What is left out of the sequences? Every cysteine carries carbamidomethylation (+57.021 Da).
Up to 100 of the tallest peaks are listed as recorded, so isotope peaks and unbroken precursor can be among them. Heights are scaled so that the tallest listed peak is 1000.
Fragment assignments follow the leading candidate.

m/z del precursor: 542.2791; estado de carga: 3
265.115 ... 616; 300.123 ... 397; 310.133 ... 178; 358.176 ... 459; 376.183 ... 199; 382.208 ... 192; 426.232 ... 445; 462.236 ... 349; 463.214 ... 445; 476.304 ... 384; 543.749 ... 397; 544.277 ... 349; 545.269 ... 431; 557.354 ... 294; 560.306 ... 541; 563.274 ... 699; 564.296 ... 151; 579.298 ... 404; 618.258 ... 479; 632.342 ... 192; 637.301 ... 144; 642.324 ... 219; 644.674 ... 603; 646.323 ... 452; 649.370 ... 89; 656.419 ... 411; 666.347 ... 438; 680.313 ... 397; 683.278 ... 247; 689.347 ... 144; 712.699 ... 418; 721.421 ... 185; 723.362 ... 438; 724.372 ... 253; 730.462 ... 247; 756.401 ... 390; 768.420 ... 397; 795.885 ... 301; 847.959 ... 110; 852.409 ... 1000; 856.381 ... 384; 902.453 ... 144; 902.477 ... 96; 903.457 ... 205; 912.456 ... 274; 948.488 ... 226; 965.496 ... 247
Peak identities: 358.176 (y3-H2O), 376.183 (y3), 382.208 (b4-H2O), 545.269 (b5-H2O), 560.306 (y5), 563.274 (b5), 642.324 (b6-H2O), 723.362 (y6), 724.372 (y6 isotope), 756.401 (b7-NH3), 852.409 (y7), 902.453 (b8), 965.496 (y8)
First choice: EKAAYPLEYIADNK, probability 90%
PTMs: none | Chemical formula: C74H113N17O24 | Theoretical neutral mass: 1623.8144 Da | Precursor mass error: +0.6 ppm | Matched intensity: 32% | Source protein: Glycine dehydrogenase (decarboxylating) (gcvP, A5FMT0) | Species: Flavobacterium johnsoniae | Observed mass: 1623.815 Da | Order taken from the database: E1-Y5, I10-A11, D12-K14

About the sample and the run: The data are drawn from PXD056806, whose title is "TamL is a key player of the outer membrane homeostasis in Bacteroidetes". The analysed material came from Flavobacterium johnsoniae. Conditions of this sample: medium: CYE medium. The proteins underwent trypsin digestion. Analysis was carried out on timsTOF Pro.